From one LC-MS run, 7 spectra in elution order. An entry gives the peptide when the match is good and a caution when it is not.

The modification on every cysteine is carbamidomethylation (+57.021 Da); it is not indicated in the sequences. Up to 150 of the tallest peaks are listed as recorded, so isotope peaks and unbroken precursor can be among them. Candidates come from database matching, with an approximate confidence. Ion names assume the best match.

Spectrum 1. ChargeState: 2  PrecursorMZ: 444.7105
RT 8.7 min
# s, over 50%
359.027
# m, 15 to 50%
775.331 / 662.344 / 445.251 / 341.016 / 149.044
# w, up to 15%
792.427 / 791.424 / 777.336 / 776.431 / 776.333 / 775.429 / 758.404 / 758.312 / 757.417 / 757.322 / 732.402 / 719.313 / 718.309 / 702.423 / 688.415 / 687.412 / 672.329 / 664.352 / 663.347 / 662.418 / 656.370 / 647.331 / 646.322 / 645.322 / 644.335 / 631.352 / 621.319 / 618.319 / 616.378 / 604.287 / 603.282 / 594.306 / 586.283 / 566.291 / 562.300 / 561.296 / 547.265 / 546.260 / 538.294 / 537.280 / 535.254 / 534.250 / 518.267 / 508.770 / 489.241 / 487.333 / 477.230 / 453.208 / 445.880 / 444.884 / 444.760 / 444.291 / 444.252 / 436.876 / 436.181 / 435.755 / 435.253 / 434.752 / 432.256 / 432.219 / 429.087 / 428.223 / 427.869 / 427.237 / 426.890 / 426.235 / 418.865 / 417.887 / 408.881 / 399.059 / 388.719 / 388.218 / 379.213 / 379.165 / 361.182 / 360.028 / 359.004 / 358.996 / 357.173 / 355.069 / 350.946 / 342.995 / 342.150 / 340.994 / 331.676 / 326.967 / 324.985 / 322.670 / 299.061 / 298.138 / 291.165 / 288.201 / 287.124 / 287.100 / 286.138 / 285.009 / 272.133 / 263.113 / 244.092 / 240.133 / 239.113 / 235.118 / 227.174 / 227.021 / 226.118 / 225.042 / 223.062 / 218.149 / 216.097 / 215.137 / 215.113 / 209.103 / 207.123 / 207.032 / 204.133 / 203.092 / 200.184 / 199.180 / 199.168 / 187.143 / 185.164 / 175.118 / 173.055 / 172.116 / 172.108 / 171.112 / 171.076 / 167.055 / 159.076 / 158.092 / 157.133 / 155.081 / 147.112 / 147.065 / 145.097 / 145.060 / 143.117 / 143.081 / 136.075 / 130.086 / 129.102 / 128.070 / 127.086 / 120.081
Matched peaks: 175.118 is y_1; 361.182 is y_3; 432.219 is y_4; 489.241 is y_5; 546.260 is y_6; 603.282 is y_7; 718.309 is y_8; 775.331 is y_9; 171.112 is b_2; 286.138 is b_3; 158.092 is y_1-NH3; 272.133 is y_2-H2O; 757.322 is y_9-H2O; 379.165 is y_9-H2O^2; 143.117 is a_2; 172.116 is b_2 isotope; 547.265 is y_6 isotope; 604.287 is y_7 isotope; 719.313 is y_8 isotope; 776.333 is y_9 isotope; 777.336 is y_9 2nd isotope
Proposed peptides:
  IGDGGGAADR - fairly high, 90%
Formula: C34H57N13O15
Calculated mass: 887.4097 Da
Error: -3.7 ppm
Bonds covered: 8 of 9
From protein: Transitional endoplasmic reticulum ATPase (Vcp, Q01853)
Observed mass: 887.406 Da
Specificity: one end was not made by the enzyme
Residues whose order the peaks leave open: A8-D9

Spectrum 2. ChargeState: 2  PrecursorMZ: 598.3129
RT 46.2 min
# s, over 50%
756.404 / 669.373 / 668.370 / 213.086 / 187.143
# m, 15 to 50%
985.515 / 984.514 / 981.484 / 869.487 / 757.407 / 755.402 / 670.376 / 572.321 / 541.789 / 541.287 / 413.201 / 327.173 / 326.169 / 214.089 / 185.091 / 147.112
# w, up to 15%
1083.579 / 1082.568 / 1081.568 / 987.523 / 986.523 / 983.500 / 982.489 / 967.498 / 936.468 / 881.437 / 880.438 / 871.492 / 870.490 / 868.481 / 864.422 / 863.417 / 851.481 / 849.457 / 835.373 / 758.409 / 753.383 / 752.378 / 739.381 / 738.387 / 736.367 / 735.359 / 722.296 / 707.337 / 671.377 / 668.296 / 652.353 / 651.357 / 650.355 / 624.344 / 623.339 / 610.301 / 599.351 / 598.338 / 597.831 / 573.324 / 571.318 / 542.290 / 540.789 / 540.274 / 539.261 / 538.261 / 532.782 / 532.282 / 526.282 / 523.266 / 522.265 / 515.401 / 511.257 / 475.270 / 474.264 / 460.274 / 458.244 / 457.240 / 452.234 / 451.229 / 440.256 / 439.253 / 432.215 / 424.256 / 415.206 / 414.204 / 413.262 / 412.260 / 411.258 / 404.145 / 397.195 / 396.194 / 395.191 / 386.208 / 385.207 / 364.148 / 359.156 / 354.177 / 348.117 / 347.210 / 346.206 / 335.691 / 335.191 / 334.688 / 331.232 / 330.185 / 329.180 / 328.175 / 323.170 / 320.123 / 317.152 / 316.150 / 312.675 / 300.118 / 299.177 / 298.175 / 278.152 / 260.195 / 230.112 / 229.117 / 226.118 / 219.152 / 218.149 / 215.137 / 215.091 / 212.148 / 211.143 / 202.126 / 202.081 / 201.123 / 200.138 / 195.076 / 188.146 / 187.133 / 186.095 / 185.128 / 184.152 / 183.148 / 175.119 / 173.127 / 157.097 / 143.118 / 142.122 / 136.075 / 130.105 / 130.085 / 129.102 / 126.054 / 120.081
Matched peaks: 147.112 is y_1; 260.195 is y_2; 331.232 is y_3; 460.274 is y_4; 623.339 is y_5; 752.378 is y_6; 880.438 is y_7; 981.484 is y_8; 215.137 is b_2; 129.102 is y_1-H2O; 130.085 is y_1-NH3; 735.359 is y_6-NH3; 863.417 is y_7-NH3; 298.175 is b_3-H2O; 187.143 is a_2; 136.075 is imm(Y); 130.105 is y_1-H2O isotope; 188.146 is a_2 isotope; 299.177 is b_3-H2O isotope; 624.344 is y_5 isotope; 753.383 is y_6 isotope; 864.422 is y_7-NH3 isotope; 881.437 is y_7 isotope; 982.489 is y_8 isotope; 983.500 is y_8 2nd isotope
Proposed peptides:
  TITQEYEAIK - high, 98%
Formula: C53H86N12O19
Calculated mass: 1194.6132 Da
Error: -1.6 ppm
Bonds covered: 8 of 9
From protein: Nebulin (Neb, A0A571BF58)
Observed mass: 1194.611 Da
Specificity: one end was not made by the enzyme
Residues whose order the peaks leave open: T1-I2

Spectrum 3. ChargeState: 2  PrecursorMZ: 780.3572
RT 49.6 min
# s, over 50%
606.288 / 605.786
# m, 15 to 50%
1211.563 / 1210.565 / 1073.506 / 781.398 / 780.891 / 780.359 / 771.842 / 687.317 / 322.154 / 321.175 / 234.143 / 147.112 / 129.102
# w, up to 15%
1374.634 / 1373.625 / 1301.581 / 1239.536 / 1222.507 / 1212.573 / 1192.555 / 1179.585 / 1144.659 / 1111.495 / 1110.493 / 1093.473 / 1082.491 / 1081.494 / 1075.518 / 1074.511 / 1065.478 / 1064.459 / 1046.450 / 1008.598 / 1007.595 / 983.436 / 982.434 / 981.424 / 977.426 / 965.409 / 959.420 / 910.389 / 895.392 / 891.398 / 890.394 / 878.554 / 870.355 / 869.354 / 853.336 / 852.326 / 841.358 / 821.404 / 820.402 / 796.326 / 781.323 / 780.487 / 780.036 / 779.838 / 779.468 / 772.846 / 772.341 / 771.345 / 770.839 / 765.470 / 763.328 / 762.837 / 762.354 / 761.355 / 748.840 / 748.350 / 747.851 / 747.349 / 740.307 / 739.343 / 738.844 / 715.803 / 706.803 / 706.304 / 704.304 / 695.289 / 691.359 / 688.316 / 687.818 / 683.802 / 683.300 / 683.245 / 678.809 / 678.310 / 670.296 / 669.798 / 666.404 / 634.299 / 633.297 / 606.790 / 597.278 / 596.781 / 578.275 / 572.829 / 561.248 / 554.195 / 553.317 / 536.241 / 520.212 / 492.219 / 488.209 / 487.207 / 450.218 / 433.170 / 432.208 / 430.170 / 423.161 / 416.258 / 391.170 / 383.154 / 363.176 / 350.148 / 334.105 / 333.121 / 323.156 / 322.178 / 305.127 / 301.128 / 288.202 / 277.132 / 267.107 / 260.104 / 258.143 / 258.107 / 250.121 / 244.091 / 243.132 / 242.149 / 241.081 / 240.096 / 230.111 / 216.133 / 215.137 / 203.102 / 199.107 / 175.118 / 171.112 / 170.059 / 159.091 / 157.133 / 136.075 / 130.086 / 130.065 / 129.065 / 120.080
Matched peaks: 147.112 is y_1; 234.143 is y_2; 321.175 is y_3; 450.218 is y_4; 578.275 is y_5; 691.359 is y_6; 820.402 is y_7; 1073.506 is y_10; 1210.565 is y_11; 605.786 is y_11^2; 1373.625 is y_12; 687.317 is y_12^2; 350.148 is b_2; 487.207 is b_3; 740.307 is b_6; 869.354 is b_7; 982.434 is b_8; 1110.493 is b_9; 1239.536 is b_10; 129.102 is y_1-H2O; 130.086 is y_1-NH3; 216.133 is y_2-H2O; 432.208 is y_4-H2O; 561.248 is y_5-NH3; 1192.555 is y_11-H2O; 596.781 is y_11-H2O^2; 597.278 is y_11-NH3^2; 678.310 is y_12-H2O^2; 678.809 is y_12-NH3^2; 852.326 is b_7-NH3; 965.409 is b_8-NH3; 1093.473 is b_9-NH3; 1222.507 is b_10-NH3; 322.154 is a_2; 841.358 is a_7; 771.842 is prec-NH3^2; 780.359 is prec^2; 215.137 is internal EL-CO; 230.111 is internal QE-CO; 240.096 is internal QE-H2O; 242.149 is internal LQ; 243.132 is internal EL; 258.107 is internal QE; 301.128 is internal YH; 383.154 is internal N[Ammonia-loss]GVE; 391.170 is internal HN[Ammonia-loss]GV; 136.075 is imm(Y); 159.091 is imm(W); 322.178 is y_3 isotope; 323.156 is a_2 isotope; 488.209 is b_3 isotope; 606.288 is y_11^2 isotope; 606.790 is y_11^2 2nd isotope; 687.818 is y_12^2 isotope; 688.316 is y_12^2 2nd isotope; 772.341 is prec-NH3^2 isotope; 772.846 is prec-NH3^2 2nd isotope; 821.404 is y_7 isotope; 853.336 is b_7-NH3 isotope; 870.355 is b_7 isotope; 983.436 is b_8 isotope; 1074.511 is y_10 isotope; 1075.518 is y_10 2nd isotope; 1111.495 is b_9 isotope; 1211.563 is y_11 isotope; 1212.573 is y_11 2nd isotope; 1374.634 is y_12 isotope
Proposed peptides:
  WYHN[Ammonia-loss]GVELQESSK - medium, 70%
  something else - very low, 30%
Observed mass: 1558.700 Da

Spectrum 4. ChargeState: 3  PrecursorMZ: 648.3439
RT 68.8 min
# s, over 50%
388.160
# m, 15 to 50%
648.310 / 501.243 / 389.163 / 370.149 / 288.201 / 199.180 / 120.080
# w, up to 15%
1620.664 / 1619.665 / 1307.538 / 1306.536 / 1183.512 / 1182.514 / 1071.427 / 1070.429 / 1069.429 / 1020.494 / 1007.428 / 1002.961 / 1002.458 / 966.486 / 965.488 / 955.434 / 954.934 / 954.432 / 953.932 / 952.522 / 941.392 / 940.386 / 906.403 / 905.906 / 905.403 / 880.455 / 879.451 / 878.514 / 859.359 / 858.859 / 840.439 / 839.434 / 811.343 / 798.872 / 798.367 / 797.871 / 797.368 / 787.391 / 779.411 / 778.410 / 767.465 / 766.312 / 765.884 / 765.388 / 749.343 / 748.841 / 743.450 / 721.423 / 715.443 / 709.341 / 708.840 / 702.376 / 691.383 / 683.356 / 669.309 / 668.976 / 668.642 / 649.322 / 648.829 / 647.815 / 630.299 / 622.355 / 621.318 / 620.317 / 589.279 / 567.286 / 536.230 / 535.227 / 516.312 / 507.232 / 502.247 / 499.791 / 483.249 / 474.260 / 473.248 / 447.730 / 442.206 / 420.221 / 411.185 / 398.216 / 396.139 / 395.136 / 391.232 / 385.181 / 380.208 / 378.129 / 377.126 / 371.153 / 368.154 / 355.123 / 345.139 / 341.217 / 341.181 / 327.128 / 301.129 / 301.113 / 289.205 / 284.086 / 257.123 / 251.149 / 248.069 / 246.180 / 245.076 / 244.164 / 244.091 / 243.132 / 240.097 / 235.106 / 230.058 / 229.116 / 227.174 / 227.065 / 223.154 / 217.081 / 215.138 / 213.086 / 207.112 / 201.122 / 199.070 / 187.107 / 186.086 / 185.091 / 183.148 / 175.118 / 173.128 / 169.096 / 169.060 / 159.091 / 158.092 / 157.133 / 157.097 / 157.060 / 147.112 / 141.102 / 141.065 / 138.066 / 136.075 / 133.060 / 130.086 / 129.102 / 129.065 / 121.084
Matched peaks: 147.112 is y_1; 246.180 is y_2; 691.383 is y_6; 778.410 is y_7; 879.451 is y_8; 169.096 is b_2; 622.355 is b_6; 721.423 is b_7; 965.488 is b_9; 483.249 is b_9^2; 129.102 is y_1-H2O; 130.086 is y_1-NH3; 141.102 is a_2; 779.411 is y_7 isotope; 880.455 is y_8 isotope; 966.486 is b_9 isotope
Proposed peptides:
  APDKPIVEDVTSNSMLVK - fairly high, 90%
Formula: C84H143N21O29S
Calculated mass: 1942.0081 Da
Error: +0.9 ppm
Bonds covered: 9 of 17
From protein: Titin (Ttn, A2ASS6)
Observed mass: 1942.010 Da
Specificity: one end was not made by the enzyme
Residues whose order the peaks leave open: A1-P2, D3-I6, E8-D9, N13-L16

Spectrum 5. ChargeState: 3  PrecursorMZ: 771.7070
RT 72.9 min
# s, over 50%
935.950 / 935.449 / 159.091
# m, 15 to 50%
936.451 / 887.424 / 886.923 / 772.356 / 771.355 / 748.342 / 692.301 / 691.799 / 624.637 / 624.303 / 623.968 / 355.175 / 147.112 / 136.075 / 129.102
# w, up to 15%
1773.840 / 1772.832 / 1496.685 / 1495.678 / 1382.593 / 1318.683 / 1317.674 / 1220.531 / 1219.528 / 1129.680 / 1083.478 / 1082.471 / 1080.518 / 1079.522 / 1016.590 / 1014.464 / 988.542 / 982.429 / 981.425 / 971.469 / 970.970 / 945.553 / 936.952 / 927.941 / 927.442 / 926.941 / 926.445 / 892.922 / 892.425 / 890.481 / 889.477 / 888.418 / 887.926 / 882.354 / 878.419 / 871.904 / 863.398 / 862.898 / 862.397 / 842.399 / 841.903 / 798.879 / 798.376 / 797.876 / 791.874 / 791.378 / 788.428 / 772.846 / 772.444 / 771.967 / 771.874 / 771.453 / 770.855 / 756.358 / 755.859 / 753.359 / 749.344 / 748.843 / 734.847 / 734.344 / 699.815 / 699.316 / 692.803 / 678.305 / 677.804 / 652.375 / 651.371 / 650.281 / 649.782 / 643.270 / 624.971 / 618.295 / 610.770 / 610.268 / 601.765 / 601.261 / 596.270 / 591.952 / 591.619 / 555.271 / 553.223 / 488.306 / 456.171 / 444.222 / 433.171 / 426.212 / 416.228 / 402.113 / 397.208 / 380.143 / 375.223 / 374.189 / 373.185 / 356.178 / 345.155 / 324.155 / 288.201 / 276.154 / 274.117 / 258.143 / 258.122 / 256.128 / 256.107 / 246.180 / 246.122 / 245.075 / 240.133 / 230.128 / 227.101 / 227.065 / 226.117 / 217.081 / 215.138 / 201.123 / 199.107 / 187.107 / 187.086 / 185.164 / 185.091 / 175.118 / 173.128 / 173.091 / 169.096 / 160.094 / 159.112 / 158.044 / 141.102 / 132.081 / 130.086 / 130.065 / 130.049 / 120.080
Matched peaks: 147.112 is y_1; 276.154 is y_2; 375.223 is y_3; 488.306 is y_4; 651.371 is y_5; 788.428 is y_6; 889.477 is y_7; 988.542 is y_8; 1317.674 is y_12; 1772.832 is y_16; 886.923 is y_16^2; 935.449 is y_17^2; 970.970 is y_18^2; 187.107 is b_2; 373.185 is b_3; 444.222 is b_4; 129.102 is y_1-H2O; 130.086 is y_1-NH3; 258.143 is y_2-H2O; 926.445 is y_17-H2O^2; 169.096 is b_2-H2O; 355.175 is b_3-H2O; 426.212 is b_4-H2O; 159.112 is a_2; 416.228 is a_4; 173.128 is internal VT-CO; 199.107 is internal PE-CO; 201.123 is internal VT; 227.101 is internal PE; 230.128 is internal WA-CO; 246.122 is internal SW-CO; 256.107 is internal SW-H2O; 258.122 is internal WA; 274.117 is internal SW; 324.155 is internal PPE; 345.155 is internal SWA; 456.171 is internal PEND; 553.223 is internal PPEND; 136.075 is imm(Y); 159.091 is imm(W); 160.094 is imm(W) isotope; 356.178 is b_3-H2O isotope; 374.189 is b_3 isotope; 652.375 is y_5 isotope; 887.424 is y_16^2 isotope; 887.926 is y_16^2 2nd isotope; 890.481 is y_7 isotope; 926.941 is y_17-H2O^2 isotope; 927.442 is y_17-H2O^2 2nd isotope; 927.941 is y_17-H2O^2 3rd isotope; 935.950 is y_17^2 isotope; 936.451 is y_17^2 2nd isotope; 936.952 is y_17^2 3rd isotope; 971.469 is y_18^2 isotope; 1318.683 is y_12 isotope; 1773.840 is y_16 isotope
Proposed peptides:
  VSWAPPENDGGSQVTHYIVEK - high, 99%
Formula: C103H153N27O34
Calculated mass: 2312.1073 Da
Error: -3.5 ppm
Bonds covered: 13 of 20
From protein: Titin (Ttn, A2ASS6)
Observed mass: 2312.099 Da
Specificity: one end was not made by the enzyme
Residues whose order the peaks leave open: V1-S2, P6-D9, G10-Q13

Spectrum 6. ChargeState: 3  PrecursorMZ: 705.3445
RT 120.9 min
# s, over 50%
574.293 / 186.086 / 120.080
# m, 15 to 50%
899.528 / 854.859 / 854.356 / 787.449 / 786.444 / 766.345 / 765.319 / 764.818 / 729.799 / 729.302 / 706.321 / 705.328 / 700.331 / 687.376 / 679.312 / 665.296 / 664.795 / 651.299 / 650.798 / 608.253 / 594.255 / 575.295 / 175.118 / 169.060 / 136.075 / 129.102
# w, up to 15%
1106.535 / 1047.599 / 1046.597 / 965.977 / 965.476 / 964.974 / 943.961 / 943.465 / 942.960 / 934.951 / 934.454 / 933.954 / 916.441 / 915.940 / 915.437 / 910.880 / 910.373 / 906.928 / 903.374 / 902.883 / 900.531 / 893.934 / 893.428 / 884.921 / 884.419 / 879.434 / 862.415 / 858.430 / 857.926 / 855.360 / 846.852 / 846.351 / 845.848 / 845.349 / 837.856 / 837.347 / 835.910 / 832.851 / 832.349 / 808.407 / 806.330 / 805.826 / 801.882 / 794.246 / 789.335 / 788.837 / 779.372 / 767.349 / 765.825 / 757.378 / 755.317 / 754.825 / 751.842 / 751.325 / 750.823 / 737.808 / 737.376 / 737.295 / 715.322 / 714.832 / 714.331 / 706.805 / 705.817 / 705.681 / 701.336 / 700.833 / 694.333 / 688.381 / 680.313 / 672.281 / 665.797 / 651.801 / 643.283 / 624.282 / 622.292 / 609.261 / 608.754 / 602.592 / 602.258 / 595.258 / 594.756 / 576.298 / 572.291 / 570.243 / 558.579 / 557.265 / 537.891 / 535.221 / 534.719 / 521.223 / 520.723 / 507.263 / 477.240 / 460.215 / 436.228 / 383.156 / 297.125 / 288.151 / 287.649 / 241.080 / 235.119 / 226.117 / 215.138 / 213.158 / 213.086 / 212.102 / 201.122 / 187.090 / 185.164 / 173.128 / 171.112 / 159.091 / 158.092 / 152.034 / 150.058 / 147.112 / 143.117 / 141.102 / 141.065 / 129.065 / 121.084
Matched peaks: 175.118 is y_1; 477.240 is y_4; 574.293 is y_5; 287.649 is y_5^2; 687.376 is y_6; 786.444 is y_7; 899.528 is y_8; 1046.597 is y_9; 857.926 is y_15^2; 915.437 is y_16^2; 964.974 is y_17^2; 186.086 is b_2; 460.215 is y_4-NH3; 557.265 is y_5-NH3; 906.928 is y_16-NH3^2; 169.060 is b_2-NH3; 383.156 is b_4-NH3; 158.092 is a_2; 120.080 is imm(F); 121.084 is imm(F) isotope; 187.090 is b_2 isotope; 288.151 is y_5^2 isotope; 575.295 is y_5 isotope; 576.298 is y_5 2nd isotope; 688.381 is y_6 isotope; 787.449 is y_7 isotope; 858.430 is y_15^2 isotope; 900.531 is y_8 isotope; 915.940 is y_16^2 isotope; 916.441 is y_16^2 2nd isotope; 965.476 is y_17^2 isotope; 965.977 is y_17^2 2nd isotope; 1047.599 is y_9 isotope
Proposed peptides:
  GQVDLVDTMAFLVIPNSTR + a calcium ion in place of two protons (+37.947 Da) (site open) - fairly high, 90%
From protein: Titin (Ttn, A2ASS6)
Observed mass: 2113.012 Da

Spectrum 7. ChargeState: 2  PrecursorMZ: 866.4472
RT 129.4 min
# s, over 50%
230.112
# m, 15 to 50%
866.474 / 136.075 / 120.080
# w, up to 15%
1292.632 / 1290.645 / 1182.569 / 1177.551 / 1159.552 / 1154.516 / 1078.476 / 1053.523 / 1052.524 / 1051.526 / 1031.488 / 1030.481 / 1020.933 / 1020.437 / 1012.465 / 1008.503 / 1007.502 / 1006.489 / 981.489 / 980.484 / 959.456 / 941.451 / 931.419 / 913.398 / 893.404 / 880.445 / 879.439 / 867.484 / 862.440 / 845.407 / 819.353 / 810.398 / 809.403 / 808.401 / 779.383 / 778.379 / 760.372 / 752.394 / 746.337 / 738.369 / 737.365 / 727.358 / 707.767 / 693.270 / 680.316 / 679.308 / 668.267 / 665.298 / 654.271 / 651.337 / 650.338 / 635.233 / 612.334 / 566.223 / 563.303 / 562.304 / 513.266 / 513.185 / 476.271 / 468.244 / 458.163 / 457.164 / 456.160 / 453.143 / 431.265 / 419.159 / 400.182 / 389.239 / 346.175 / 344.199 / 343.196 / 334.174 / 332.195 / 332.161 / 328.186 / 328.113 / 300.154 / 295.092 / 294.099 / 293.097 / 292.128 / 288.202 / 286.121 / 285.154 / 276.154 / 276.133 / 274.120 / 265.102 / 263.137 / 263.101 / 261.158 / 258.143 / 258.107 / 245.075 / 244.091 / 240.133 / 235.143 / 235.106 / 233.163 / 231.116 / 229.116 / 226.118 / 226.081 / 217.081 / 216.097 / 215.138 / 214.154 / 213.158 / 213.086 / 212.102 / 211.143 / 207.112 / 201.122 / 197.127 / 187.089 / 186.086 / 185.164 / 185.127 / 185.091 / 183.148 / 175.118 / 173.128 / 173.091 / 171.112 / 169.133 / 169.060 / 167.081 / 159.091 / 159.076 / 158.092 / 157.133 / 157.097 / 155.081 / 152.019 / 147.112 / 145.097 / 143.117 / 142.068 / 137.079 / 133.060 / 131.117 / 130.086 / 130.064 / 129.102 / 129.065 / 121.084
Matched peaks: 133.060 is y_1; 230.112 is y_2; 343.196 is y_3; 186.086 is b_2; 285.154 is b_3; 400.182 is b_4; 513.266 is b_5; 612.334 is b_6; 727.358 is b_7; 959.456 is b_9; 1030.481 is b_10; 1177.551 is b_11; 1290.645 is b_12; 212.102 is y_2-H2O; 213.086 is y_2-NH3; 169.060 is b_2-NH3; 1012.465 is b_10-H2O; 1159.552 is b_11-H2O; 158.092 is a_2; 183.148 is internal IP-CO; 185.164 is internal LV-CO; 201.122 is internal DL-CO; 211.143 is internal IP; 213.158 is internal LV; 217.081 is internal DT; 229.116 is internal DL; 233.163 is internal FL-CO; 261.158 is internal FL; 328.186 is internal VDL; 332.195 is internal AFL; 419.159 is internal DTMA; 431.265 is internal AFLV; 120.080 is imm(F); 121.084 is imm(F) isotope; 231.116 is y_2 isotope; 344.199 is y_3 isotope; 1031.488 is b_10 isotope
Proposed peptides:
  GQVDLVDTMAFLVIPN - high, 99%
Formula: C78H126N18O24S
Calculated mass: 1730.8913 Da
Error: -6.6 ppm
Bonds covered: 13 of 15
From protein: Titin (Ttn, A2ASS6)
Observed mass: 1730.880 Da
Specificity: one end was not made by the enzyme
Residues whose order the peaks leave open: G1-Q2, T8-M9

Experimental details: The biological source of the sample is Mus musculus. Sample details: strain: C57BL/6J; material: quadriceps muscle; extract: multiplexed kinase inhibitor bead enrichment. Protein digestion was performed with trypsin. MS/MS on Q Exactive HF, fragmentation by HCD.